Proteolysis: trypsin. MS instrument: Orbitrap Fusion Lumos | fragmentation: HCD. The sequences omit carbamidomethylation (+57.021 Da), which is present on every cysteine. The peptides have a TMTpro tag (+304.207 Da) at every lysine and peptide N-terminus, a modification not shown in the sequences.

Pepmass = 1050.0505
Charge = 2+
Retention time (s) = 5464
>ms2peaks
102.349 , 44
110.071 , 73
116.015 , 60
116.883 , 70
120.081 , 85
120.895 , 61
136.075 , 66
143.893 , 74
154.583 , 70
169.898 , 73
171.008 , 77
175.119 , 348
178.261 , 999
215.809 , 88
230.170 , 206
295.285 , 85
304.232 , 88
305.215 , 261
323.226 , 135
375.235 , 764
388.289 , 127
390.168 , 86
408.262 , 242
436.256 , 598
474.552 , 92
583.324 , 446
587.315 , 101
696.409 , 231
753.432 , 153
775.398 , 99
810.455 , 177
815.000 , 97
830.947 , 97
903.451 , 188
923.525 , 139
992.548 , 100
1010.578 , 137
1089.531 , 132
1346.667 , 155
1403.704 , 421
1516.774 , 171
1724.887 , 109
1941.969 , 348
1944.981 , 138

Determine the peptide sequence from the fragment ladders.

Given a precursor m/z of 1050.0505 and a charge of 2+, the neutral mass equals 2098.086 Da.

Stepping through the y ions from the C-terminus, beginning from water plus a proton (19.018):
y1 175.119: +156.101 = R
y3 375.235: +200.116 = possibly L/I + S, or T + V (order not shown)
y5 587.315: +212.080 = possibly D + P (order not shown)
y7 775.398: +188.083 = possibly S + T (order not shown)
y8 903.451: +128.053 = Q
y9 1089.531: +186.080 = W
y ion 1346.667: +257.136 = possibly A + W, or R + T (order not shown)
y ion 1403.704: +57.037 = G
y ion 1516.774: +113.070 = L/I
Mass difference, last y ion to MH+: 582.32 = possibly F + M, after taking off the terminal +304.21 (order not shown)

b series read N-terminus first; origin at a proton (1.007):
b1 436.256: +435.249 = M with the terminal +304.21
b2 583.324: +147.068 = F
b3 696.409: +113.085 = L/I
b4 753.432: +57.023 = G
b5 810.455: +57.023 = G
b6 923.525: +113.070 = L/I

The complement of y 1089.531 lies 87.05 from b 923.525: S

What the steps support is MFLGGLSWQ<188.083><212.080><200.116>R; they leave the rest open. Mass does not tell L from I, so L stands for either.

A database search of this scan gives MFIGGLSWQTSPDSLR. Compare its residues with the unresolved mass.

- TS: calculated 188.080, observed 188.083
- PD: calculated 212.080, observed 212.080
- SL: calculated 200.116, observed 200.116
Whole peptide: calculated 2098.084 Da, measured 2098.086.

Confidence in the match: 99%
Fragment annotation: y1 175.119, y3 375.235, y5 587.315, y7 775.398, y8 903.451, y9 1089.531, y12 1346.667, y13 1403.704, y14 1516.774, b1 436.256, b2 583.324, b3 696.409, b4 753.432, b5 810.455, b6 923.525, b7 1010.578, b13 1724.887, b7-H2O 992.548, a1 408.262, immonium F 120.081, whole tag 305.215